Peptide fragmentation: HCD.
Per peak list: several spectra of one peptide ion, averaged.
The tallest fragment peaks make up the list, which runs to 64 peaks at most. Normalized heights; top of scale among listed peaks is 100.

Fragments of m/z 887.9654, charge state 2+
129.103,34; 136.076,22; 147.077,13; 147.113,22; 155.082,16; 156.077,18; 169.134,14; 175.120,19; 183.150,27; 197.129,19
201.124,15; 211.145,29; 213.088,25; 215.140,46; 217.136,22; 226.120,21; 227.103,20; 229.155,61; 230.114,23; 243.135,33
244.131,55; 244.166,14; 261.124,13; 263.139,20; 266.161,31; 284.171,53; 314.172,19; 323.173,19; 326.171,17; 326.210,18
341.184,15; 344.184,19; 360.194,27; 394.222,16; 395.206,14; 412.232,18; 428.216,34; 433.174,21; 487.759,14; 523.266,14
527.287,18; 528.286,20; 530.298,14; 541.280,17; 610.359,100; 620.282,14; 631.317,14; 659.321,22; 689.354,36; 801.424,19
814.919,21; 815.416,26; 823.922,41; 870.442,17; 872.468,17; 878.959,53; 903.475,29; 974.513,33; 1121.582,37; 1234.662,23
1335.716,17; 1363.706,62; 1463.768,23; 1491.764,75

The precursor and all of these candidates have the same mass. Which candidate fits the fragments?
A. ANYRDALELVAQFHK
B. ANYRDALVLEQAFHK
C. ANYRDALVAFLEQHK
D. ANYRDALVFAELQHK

ANYRDALVAFLEQHK, labeled C. Matched b and y ions: 5 for A, 7 for B, 15 for C and 10 for D.

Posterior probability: 99%
Annotated peaks: 129.103 (y1-18), 136.076 (imm(Y)), 147.113 (y1), 266.161 (y2-18), 284.171 (y2), 394.222 (y3-18), 395.206 (y3-17), 412.232 (y3), 487.759 (b9^2), 523.266 (y4-18), 541.280 (y4), 620.282 (b5), 801.424 (y6), 814.919 (b14^2), 815.416 (b14^2 M+1), 872.468 (y7), 878.959 (prec-18^2), 903.475 (b8), 974.513 (b9), 1121.582 (b10), 1234.662 (b11), 1335.716 (a12), 1363.706 (b12), 1463.768 (a13), 1491.764 (b13)